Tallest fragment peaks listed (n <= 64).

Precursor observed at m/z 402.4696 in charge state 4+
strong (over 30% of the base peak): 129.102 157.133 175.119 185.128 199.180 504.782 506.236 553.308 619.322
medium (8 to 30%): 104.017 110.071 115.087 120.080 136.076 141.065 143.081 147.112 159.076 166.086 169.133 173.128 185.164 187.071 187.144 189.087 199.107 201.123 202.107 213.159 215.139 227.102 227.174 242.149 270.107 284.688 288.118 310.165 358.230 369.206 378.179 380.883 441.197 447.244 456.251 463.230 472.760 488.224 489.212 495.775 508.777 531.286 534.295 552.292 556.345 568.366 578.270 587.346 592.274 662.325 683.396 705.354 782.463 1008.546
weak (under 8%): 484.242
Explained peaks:
- y1 +R, 175.119
- y4 +HKK, 568.366
- y4++, 284.688
- y5 +D, 683.396
- y6 +V, 782.463
- y7++ +E, 456.251
- y8 +P, 1008.546
- y8++, 504.782
- y9++ +P, 553.308
- y9+++, 369.206
- b2 +AD, 187.071
- b3 +T, 288.118
- y7-H2O++, 447.244
- y8-H2O++, 495.775
- b3-H2O, 270.107
- b5-H2O, 484.242
- a2, 159.076
- internal PEVD, 441.197
- Imm-H, 110.071
Ranking:
- ADTLTPPEVDHKKR, confident
Mods: none
Matched intensity: 27%
Cleavages seen: 9 of 13
Observed mass: 1605.849 Da
Order not fixed by the main ion series: A1-D2, L4-T5, H11-K13

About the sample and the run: Derived from Homo sapiens. Conditions of this sample: material: ejaculated spermatozoa. Peptides were produced with trypsin as the protease. Fragmented using HCD.